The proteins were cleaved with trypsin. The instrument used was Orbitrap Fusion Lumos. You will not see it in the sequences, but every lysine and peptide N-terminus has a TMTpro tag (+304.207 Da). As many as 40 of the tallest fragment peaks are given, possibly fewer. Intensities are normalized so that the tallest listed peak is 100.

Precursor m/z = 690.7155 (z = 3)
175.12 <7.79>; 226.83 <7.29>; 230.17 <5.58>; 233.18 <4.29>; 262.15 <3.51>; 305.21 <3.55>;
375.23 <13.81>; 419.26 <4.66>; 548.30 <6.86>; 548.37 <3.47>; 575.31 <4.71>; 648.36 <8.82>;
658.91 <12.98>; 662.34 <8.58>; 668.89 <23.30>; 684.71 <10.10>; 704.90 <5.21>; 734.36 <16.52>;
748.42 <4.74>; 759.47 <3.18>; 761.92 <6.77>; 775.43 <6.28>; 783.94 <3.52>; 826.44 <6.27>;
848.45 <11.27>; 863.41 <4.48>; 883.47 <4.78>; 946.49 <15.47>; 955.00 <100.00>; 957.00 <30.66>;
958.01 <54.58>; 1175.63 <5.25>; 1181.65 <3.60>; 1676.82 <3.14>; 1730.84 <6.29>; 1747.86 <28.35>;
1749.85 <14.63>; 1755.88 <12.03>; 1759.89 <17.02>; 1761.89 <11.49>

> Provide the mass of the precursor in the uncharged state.
With 1.00728 as the proton mass, (m/z − 1.00728) × 3 = 2069.125 Da.

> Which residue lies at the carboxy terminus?
That is arginine (R).

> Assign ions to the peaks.
175.12 y1, 262.15 y2, 375.23 y3, 575.31 y5, 662.34 y6, 775.43 y7, 668.89 y9^2, 761.92 y11^2, 826.44 y12^2, 419.26 b1, 548.30 b2, 734.36 b4, 863.41 b5, 648.36 b6^2, 704.90 b7^2, 748.42 b8^2, 783.94 b9^2, 848.45 b10^2, 684.71 p-H2O^3, 305.21 intact tag

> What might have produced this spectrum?
NEADEKLSAELSR - high, 99%